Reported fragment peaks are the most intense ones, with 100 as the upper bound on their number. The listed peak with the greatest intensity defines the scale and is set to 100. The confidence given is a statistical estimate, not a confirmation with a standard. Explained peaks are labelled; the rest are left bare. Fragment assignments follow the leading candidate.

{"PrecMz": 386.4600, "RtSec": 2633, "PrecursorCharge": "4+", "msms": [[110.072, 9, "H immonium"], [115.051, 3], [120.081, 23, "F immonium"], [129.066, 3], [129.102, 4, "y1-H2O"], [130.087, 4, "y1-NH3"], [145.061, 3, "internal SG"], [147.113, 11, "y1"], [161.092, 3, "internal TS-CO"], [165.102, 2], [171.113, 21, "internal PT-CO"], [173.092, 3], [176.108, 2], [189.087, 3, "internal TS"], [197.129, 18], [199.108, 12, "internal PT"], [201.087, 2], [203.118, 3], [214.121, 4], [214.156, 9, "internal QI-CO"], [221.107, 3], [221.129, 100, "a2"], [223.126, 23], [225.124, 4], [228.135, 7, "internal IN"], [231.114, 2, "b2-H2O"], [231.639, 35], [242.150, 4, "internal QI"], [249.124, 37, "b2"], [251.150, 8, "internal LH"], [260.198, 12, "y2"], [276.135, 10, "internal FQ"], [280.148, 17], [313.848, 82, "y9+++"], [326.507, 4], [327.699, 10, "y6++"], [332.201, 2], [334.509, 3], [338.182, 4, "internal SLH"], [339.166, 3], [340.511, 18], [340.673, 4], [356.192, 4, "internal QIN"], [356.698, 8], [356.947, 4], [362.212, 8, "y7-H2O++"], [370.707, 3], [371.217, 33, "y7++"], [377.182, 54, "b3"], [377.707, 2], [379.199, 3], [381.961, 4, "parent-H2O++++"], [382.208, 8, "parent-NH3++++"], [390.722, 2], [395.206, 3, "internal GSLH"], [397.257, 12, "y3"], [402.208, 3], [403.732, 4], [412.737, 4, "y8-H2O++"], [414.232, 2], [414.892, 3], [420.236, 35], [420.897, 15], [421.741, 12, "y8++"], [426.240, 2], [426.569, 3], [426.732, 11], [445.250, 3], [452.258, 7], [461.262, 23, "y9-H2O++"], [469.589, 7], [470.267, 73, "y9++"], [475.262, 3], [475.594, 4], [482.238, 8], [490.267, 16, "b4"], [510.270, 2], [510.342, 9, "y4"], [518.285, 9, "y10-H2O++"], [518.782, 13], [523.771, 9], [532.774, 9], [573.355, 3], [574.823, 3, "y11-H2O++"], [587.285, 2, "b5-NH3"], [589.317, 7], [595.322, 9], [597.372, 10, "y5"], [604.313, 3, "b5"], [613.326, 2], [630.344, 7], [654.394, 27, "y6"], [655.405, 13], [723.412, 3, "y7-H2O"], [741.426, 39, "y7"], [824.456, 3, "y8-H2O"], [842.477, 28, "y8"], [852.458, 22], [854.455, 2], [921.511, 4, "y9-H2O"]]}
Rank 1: TFQINPTSGSLHLK
Posterior probability: 0.90
Modifications: none
Precursor error: -6.0 ppm
Species: Homo sapiens
Stretches of unproven order: T1-F2

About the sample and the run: Source species: Homo sapiens. Proteolysis: trypsin. Fragmentation was done with HCD.